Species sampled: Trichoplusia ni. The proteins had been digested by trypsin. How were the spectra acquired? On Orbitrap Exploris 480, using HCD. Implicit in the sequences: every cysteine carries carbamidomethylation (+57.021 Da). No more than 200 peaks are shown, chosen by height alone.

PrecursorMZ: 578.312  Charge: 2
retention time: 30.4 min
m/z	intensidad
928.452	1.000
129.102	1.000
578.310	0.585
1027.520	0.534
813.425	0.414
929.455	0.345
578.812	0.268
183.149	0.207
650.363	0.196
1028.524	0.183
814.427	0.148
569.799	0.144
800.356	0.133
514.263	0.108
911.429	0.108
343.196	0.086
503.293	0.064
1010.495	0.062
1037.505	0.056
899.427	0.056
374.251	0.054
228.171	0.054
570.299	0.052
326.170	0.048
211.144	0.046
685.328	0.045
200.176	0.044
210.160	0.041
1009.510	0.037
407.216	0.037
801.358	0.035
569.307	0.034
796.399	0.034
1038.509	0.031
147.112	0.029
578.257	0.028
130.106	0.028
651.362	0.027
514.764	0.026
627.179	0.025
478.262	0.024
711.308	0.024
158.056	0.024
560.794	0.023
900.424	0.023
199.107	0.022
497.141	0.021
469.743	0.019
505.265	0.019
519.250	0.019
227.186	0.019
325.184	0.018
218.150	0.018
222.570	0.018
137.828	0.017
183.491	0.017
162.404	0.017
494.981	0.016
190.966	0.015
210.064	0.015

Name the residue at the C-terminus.
The residue is lysine (K).

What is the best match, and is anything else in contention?
KVDYFERAK - secure, 99%

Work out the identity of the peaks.
m/z 129.10: y1-H2O
m/z 130.11: y1-H2O iso1
m/z 147.11: y1
m/z 200.18: a2
m/z 210.16: b2-H2O
m/z 211.14: b2-NH3
m/z 218.15: y2
m/z 228.17: b2
m/z 325.18: b3-H2O
m/z 326.17: b3-NH3
m/z 343.20: b3
m/z 374.25: y3
m/z 407.22: y6++
m/z 469.74: b7++
m/z 503.29: y4
m/z 514.26: y8++
m/z 514.76: y8++ iso1
m/z 569.31: p-H2O++
m/z 569.80: p-NH3++
m/z 570.30: p-NH3++ iso1
m/z 578.31: p++
m/z 578.81: p++ iso1
m/z 650.36: y5
m/z 651.36: y5 iso1
m/z 796.40: y6-NH3
m/z 813.43: y6
m/z 814.43: y6 iso1
m/z 911.43: y7-NH3
m/z 928.45: y7
m/z 929.46: y7 iso1
m/z 1009.51: b8
m/z 1010.50: y8-NH3
m/z 1027.52: y8
m/z 1028.52: y8 iso1

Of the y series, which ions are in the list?
y1, y2, y3, y4, y5, y6, y7 and y8.

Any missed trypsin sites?
Yes, 2; the enzyme did not cut after K1 and R7.